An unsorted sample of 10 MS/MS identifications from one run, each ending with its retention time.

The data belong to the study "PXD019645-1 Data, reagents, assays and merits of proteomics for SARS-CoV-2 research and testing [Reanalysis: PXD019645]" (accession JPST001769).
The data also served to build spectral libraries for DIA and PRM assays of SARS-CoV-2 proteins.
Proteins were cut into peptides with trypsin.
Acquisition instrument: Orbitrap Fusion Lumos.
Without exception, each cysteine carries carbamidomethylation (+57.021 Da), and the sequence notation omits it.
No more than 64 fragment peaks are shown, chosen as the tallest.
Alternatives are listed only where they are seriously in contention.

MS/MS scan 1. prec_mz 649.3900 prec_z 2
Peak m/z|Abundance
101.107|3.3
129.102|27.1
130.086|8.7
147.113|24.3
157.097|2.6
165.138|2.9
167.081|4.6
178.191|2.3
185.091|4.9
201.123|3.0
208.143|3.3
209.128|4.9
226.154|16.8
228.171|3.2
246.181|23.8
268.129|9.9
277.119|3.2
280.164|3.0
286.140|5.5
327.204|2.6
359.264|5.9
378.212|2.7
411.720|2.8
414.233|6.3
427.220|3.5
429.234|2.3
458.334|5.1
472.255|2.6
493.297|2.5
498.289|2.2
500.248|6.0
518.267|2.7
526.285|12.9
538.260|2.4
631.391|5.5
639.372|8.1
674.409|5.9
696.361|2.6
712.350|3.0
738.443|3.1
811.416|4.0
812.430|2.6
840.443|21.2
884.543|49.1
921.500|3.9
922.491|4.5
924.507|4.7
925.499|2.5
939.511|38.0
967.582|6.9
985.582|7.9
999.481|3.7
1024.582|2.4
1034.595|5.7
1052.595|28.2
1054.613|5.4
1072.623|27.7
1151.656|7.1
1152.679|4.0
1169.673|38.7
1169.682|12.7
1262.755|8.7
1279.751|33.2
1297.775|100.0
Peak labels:
147.113 y1 +K
246.181 y2 +V
359.264 y3 +I
458.334 y4 +V
674.409 y6 +SE
884.543 y8 +PL
985.582 y9 +T
493.297 y9++
1072.623 y10 +S
1169.682 y11 +P
226.154 b2 +KP
414.233 b4 +ST
840.443 b8
939.511 b9 +V
1052.595 b10 +I
1151.656 b11 +V
129.102 y1-H2O
130.086 y1-NH3
228.171 y2-H2O
967.582 y9-H2O
1054.613 y10-H2O
208.143 b2-H2O
209.128 b2-NH3
411.720 b8-H2O++
921.500 b9-H2O
922.491 b9-NH3
101.107 a1
1297.775 precursor
157.097 int PS-CO
167.081 int PS-H2O
185.091 int PS
201.123 int LS
268.129 int PST-H2O
286.140 int PST
427.220 int PLSE
429.234 int LSEV
526.285 int PLSEV
639.372 int PLSEVI
Putative peptide: KPSTPLSEVIVK
Assignment confidence: 99%
Elution time: 7.7 minutes

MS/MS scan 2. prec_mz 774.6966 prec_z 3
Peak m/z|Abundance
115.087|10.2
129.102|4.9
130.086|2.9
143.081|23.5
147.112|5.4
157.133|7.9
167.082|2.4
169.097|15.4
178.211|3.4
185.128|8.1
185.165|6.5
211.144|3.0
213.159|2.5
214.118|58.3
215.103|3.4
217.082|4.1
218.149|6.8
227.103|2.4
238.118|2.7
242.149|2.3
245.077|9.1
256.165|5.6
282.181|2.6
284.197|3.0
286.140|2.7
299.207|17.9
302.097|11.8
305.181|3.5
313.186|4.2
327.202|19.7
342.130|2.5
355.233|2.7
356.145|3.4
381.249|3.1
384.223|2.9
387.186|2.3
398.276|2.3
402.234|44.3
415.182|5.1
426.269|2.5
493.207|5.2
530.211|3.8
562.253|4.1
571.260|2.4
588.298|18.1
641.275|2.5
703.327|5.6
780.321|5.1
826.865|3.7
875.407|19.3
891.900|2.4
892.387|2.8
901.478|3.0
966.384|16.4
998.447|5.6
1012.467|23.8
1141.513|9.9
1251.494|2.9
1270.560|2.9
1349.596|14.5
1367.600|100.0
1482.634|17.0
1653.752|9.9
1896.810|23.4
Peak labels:
147.112 y1 +K
218.149 y2 +A
305.181 y3 +S
402.234 y4 +P
588.298 y6 +GE
703.327 y7 +D
875.407 y9 +TA
1012.467 y10 +H
1141.513 y11 +E
571.260 y11++
1270.560 y12 +E
1367.600 y13 +P
1482.634 y14 +D
826.865 y16++ +GL
1896.810 y18 +DE
998.447 y19++ +V
143.081 b2 +AA
214.118 b3 +A
327.202 b4 +L
426.269 b5 +V
129.102 y1-H2O
130.086 y1-NH3
384.223 y4-H2O
286.140 y6-NH3++
562.253 y11-H2O++
1349.596 y13-H2O
115.087 a2
299.207 a4
398.276 a5
157.133 int AL-CO
185.128 int AL
185.165 int LV-CO
213.159 int LV
215.103 int VD
217.082 int DE-CO
227.103 int PE
245.077 int DE
256.165 int AAL
284.197 int ALV
302.097 int DEG
342.130 int DPE
355.233 int AALV
356.145 int PEE
415.182 int DEGL
493.207 int PEEH
Putative peptide: AAALVDEGLDPEEHTADGEPSAK
Assignment confidence: 99%
Elution time: 8.7 minutes

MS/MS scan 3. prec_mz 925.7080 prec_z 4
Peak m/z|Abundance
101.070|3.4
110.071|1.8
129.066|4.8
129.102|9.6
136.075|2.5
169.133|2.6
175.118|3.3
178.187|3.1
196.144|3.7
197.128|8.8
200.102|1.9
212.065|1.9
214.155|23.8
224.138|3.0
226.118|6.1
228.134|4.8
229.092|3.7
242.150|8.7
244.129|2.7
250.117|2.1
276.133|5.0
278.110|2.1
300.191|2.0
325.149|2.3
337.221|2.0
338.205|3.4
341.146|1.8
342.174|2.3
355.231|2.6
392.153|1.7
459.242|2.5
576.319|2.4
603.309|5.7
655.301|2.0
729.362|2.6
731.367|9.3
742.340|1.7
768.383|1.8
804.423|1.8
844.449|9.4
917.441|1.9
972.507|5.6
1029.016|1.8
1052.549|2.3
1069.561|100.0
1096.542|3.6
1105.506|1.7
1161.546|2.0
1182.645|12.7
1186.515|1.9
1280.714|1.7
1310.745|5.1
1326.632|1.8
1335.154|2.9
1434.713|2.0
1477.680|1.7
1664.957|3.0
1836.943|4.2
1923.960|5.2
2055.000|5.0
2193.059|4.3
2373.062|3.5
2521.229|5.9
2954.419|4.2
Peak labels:
175.118 y1 +R
603.309 y5
731.367 y6 +Q
844.449 y7 +L
972.507 y8 +Q
1069.561 y9 +P
1182.645 y10 +L
1310.745 y11 +K
1836.943 y16
1923.960 y17 +S
2055.000 y18 +M
1096.542 y19++ +H
2521.229 y22 +SLE
2954.419 y26
242.150 b2 +QI
355.231 b3 +L
804.423 y14-NH3++
224.138 b2-H2O
337.221 b3-H2O
338.205 b3-NH3
729.362 b6-NH3
2373.062 b21-NH3
101.070 a1
214.155 a2
200.102 int AQ
226.118 int PQ
228.134 int LN
229.092 int NN
244.129 int DK
276.133 int QF
341.146 int PDQ
342.174 int LNN
392.153 int NNY
655.301 int PDQADK
110.071 imm(H)
136.075 imm(Y)
Putative peptide: QILNNYSAQFSLEHMSPDQADKLPQLQGEIER
Assignment confidence: 99%
Elution time: 12.8 minutes

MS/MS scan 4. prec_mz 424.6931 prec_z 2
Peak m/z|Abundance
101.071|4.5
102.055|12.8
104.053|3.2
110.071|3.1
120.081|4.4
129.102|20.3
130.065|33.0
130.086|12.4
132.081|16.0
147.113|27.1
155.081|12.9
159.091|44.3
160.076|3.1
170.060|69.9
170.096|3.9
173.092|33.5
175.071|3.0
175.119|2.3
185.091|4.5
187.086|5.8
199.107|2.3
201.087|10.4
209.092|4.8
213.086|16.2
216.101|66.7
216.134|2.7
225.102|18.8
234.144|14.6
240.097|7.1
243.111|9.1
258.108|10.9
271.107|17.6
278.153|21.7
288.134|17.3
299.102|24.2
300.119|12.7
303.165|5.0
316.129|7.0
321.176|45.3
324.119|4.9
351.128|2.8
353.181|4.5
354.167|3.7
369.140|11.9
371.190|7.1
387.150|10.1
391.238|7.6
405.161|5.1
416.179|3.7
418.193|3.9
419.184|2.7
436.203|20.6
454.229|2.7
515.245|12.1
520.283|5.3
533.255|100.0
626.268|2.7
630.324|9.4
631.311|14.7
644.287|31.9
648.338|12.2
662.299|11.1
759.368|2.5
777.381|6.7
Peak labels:
147.113 y1 +K
234.144 y2 +S
321.176 y3 +S
436.203 y4 +D
533.255 y5 +P
662.299 y6 +E
316.129 b2 +WE
129.102 y1-H2O
130.086 y1-NH3
216.134 y2-H2O
303.165 y3-H2O
418.193 y4-H2O
515.245 y5-H2O
644.287 y6-H2O
288.134 a2
416.179 precursor-NH3++
300.119 int PDS
387.150 int PDSS
102.055 imm(E)
159.091 imm(W)
Putative peptide: WEPDSSK
Assignment confidence: 99%
Elution time: 3.9 minutes

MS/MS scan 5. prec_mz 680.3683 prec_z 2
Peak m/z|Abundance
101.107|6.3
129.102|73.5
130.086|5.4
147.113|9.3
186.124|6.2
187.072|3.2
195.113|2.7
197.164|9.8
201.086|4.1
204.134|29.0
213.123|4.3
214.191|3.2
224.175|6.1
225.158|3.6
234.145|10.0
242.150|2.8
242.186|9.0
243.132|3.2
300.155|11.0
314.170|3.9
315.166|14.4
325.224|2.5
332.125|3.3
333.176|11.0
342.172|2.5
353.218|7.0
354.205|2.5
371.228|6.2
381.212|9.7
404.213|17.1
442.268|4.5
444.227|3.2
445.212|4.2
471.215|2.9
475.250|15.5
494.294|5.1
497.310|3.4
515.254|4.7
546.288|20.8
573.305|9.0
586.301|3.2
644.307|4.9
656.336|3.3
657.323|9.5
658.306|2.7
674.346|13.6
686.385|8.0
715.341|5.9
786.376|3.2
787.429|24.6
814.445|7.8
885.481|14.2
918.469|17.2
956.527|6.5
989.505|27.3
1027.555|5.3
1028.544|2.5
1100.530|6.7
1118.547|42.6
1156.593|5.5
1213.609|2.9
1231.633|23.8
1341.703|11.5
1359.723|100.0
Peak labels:
147.113 y1 +K
204.134 y2 +G
333.176 y3 +E
404.213 y4 +A
475.250 y5 +A
546.288 y6 +A
674.346 y7 +Q
787.429 y8 +L
918.469 y9 +M
989.505 y10 +A
1118.547 y11 +E
1231.633 y12 +L
242.186 b2 +KL
371.228 b3 +E
442.268 b4 +A
573.305 b5 +M
686.385 b6 +L
814.445 b7 +Q
885.481 b8 +A
956.527 b9 +A
1027.555 b10 +A
1156.593 b11 +E
129.102 y1-H2O
130.086 y1-NH3
186.124 y2-H2O
315.166 y3-H2O
656.336 y7-H2O
657.323 y7-NH3
1100.530 y11-H2O
224.175 b2-H2O
225.158 b2-NH3
353.218 b3-H2O
354.205 b3-NH3
101.107 a1
214.191 a2
1359.723 precursor
187.072 int EG
201.086 int EA
242.150 int LQ
243.132 int LE
314.170 int LEA
332.125 int EAM
444.227 int AMLQ
445.212 int LEAM
Putative peptide: KLEAMLQAAAEGK
Assignment confidence: 99%
Elution time: 8.2 minutes

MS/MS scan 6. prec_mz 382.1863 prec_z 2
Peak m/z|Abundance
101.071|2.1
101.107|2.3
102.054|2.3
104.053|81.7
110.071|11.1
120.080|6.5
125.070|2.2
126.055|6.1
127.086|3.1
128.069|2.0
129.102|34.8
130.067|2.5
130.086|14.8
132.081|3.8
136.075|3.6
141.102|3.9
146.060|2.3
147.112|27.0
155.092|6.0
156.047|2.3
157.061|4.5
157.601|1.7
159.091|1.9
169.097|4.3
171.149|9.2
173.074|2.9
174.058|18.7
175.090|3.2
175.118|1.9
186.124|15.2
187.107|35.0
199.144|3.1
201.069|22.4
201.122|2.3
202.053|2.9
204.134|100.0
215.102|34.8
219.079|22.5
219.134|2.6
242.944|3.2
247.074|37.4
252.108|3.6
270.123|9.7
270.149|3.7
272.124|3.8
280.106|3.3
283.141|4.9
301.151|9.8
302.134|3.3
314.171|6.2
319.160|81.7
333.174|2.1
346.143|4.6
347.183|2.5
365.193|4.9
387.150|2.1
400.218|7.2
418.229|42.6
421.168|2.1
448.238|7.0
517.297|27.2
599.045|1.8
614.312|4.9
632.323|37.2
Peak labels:
147.112 y1 +K
204.134 y2 +G
319.160 y3 +D
418.229 y4 +V
517.297 y5 +V
632.323 y6 +D
247.074 b2 +MD
346.143 b3 +V
129.102 y1-H2O
130.086 y1-NH3
186.124 y2-H2O
187.107 y2-NH3
301.151 y3-H2O
302.134 y3-NH3
400.218 y4-H2O
614.312 y6-H2O
219.079 a2
171.149 int VV-CO
199.144 int VV
215.102 int DV
272.124 int VDG
314.171 int DVV
101.107 imm(K)
104.053 imm(M)
Putative peptide: MDVVDGK
Assignment confidence: 99%
Elution time: 4.7 minutes

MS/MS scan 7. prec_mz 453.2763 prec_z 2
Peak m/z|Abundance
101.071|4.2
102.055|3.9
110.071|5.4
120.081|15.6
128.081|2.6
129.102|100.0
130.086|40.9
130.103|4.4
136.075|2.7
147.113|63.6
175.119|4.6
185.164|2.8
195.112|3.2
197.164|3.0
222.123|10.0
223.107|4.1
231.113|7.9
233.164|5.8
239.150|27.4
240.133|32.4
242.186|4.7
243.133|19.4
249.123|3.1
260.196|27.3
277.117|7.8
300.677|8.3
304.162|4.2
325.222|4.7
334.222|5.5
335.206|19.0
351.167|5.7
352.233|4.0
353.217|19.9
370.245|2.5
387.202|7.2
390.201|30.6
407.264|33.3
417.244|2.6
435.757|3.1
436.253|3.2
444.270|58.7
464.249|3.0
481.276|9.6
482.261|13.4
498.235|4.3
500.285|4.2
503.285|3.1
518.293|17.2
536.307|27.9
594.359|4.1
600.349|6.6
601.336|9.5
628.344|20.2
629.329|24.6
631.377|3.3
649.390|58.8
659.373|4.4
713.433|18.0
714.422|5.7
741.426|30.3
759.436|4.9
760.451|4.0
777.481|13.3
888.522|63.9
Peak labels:
147.113 y1 +K
260.196 y2 +L
407.264 y3 +F
536.307 y4 +E
649.390 y5 +L
777.481 y6 +K
370.245 b3 +QKL
759.436 b6 +EFL
129.102 y1-H2O
130.086 y1-NH3
242.186 y2-H2O
518.293 y4-H2O
631.377 y5-H2O
760.451 y6-NH3
239.150 b2-H2O
240.133 b2-NH3
352.233 b3-H2O
353.217 b3-NH3
481.276 b4-H2O
482.261 b4-NH3
628.344 b5-H2O
629.329 b5-NH3
741.426 b6-H2O
101.071 a1
444.270 precursor-H2O++
243.133 int LE
249.123 int EF-CO
277.117 int EF
390.201 int LEF
503.285 int LEFL
102.055 imm(E)
120.081 imm(F)
Putative peptide: QKLEFLK
Assignment confidence: 99%
Elution time: 6.4 minutes

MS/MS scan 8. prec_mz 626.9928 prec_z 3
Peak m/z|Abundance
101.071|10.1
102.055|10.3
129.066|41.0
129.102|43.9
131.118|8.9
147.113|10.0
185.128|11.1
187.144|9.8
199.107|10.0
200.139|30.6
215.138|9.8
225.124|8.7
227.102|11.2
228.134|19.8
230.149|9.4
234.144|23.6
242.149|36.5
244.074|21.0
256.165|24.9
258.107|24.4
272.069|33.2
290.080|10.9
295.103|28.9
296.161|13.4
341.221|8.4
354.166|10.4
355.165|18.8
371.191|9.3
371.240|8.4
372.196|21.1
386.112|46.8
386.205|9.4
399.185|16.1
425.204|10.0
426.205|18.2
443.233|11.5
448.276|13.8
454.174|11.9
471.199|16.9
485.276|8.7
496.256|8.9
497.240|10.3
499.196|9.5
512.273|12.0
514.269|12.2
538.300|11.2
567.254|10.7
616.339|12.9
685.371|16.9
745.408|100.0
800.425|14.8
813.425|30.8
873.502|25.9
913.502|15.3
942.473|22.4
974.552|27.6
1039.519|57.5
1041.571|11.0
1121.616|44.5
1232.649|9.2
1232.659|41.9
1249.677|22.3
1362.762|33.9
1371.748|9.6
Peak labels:
147.113 y1 +K
234.144 y2 +S
448.276 y4 +TL
745.408 y7 +PAE
873.502 y8 +K
974.552 y9 +T
1121.616 y10 +F
1249.677 y11 +Q
1362.762 y12 +I
290.080 b2 +EC
129.102 y1-H2O
1232.649 y11-NH3
616.339 y11-H2O++
272.069 b2-H2O
386.112 b3-H2O
499.196 b4-H2O
102.055 a1
341.221 int NII
399.185 int PAET
512.273 int PAETL
101.071 imm(Q)
Putative peptide: ECNIIQFTKPAETLSK
Assignment confidence: 99%
Elution time: 10.0 minutes

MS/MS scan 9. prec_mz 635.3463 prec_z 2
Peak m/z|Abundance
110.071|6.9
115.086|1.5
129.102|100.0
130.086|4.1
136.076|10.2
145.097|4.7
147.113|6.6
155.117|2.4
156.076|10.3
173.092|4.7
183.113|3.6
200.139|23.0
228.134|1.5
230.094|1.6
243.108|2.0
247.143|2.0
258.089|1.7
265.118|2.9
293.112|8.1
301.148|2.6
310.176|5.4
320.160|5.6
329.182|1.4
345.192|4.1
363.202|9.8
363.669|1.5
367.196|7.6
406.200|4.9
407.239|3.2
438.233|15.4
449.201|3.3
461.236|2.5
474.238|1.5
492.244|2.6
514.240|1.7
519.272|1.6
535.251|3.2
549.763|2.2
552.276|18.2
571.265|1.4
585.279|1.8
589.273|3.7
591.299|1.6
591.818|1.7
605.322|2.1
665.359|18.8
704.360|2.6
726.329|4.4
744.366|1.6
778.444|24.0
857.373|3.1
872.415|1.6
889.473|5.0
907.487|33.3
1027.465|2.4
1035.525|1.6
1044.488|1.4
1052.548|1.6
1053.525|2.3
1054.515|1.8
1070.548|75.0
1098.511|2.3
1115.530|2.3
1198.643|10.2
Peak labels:
147.113 y1 +K
310.176 y2 +Y
367.196 y3 +G
438.233 y4 +A
552.276 y5 +N
665.359 y6 +L
778.444 y7 +L
907.487 y8 +E
1070.548 y9 +Y
1198.643 y10 +K
200.139 b2 +AK
363.202 b3 +Y
492.244 b4 +E
605.322 b5 +L
129.102 y1-H2O
130.086 y1-NH3
535.251 y5-NH3
889.473 y8-H2O
1052.548 y9-H2O
1053.525 y9-NH3
183.113 b2-NH3
345.192 b3-H2O
474.238 b4-H2O
228.134 int LN
243.108 int NAG
265.118 int YE-CO
293.112 int YE
136.076 imm(Y)
Putative peptide: AKYELLNAGYK
Assignment confidence: 99%
Elution time: 7.0 minutes

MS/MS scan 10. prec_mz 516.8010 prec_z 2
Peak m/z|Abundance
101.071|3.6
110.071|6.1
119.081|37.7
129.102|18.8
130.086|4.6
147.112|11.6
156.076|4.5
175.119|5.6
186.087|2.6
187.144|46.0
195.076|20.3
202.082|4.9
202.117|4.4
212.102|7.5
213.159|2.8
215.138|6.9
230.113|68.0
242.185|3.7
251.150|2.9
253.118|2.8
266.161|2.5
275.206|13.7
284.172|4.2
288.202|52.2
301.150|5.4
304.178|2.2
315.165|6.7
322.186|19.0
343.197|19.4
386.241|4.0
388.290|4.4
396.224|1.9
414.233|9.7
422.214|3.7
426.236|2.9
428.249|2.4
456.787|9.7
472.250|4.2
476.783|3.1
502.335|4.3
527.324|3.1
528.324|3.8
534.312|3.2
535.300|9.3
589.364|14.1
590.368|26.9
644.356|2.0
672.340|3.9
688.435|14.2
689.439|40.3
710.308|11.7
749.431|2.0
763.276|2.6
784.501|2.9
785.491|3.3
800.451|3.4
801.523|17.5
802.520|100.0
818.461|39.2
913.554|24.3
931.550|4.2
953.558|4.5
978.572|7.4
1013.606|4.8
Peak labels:
147.112 y1 +K
284.172 y2 +H
534.312 y4 +HL
818.461 y7 +GNL
931.550 y8 +I
215.138 b2 +TI
749.431 b7
129.102 y1-H2O
130.086 y1-NH3
266.161 y2-H2O
187.144 a2
110.071 imm(H)
Putative peptide: TIGNLHLHK
Assignment confidence: 99%
Elution time: 3.9 minutes